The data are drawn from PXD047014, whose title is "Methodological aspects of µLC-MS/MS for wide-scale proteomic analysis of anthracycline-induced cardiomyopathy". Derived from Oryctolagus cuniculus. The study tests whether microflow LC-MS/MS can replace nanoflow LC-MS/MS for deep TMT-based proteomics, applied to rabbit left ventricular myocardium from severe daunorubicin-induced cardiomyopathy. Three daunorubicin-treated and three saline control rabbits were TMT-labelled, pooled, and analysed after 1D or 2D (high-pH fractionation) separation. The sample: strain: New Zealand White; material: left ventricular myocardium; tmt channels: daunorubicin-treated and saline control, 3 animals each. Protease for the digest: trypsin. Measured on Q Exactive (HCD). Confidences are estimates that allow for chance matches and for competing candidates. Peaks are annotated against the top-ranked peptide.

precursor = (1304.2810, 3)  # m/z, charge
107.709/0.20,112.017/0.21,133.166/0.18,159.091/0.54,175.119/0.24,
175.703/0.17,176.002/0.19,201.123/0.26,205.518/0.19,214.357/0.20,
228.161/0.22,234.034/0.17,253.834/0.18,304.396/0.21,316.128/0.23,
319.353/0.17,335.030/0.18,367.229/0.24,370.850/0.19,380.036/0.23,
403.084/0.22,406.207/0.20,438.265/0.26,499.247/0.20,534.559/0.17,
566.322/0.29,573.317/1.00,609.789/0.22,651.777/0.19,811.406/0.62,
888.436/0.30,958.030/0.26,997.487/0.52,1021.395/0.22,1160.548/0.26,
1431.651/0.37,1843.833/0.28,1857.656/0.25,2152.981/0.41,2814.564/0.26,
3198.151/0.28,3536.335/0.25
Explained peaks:
159.091	W immonium
175.119	y1
316.128	int WE
367.229	b1
406.207	b6^2+
438.265	b2
499.247	b7^2+
566.322	b3
573.317	y5
811.406	b6
888.436	y7
997.487	b7
1160.548	b8
Candidate peptides: {"(tmt)-HAQGGMWYGVDINNEDIADNFEAFVWEPAMVR": 0.90}
PTMs: a TMT 6/10/11-plex tag on the N-terminus | Chemical formula: C173[13C]4H253N44[15N]O52S2 | Mass error: +3.3 ppm | Residues whose order the peaks leave open: G4-M6, G9-V25, W26-E27, P28-V31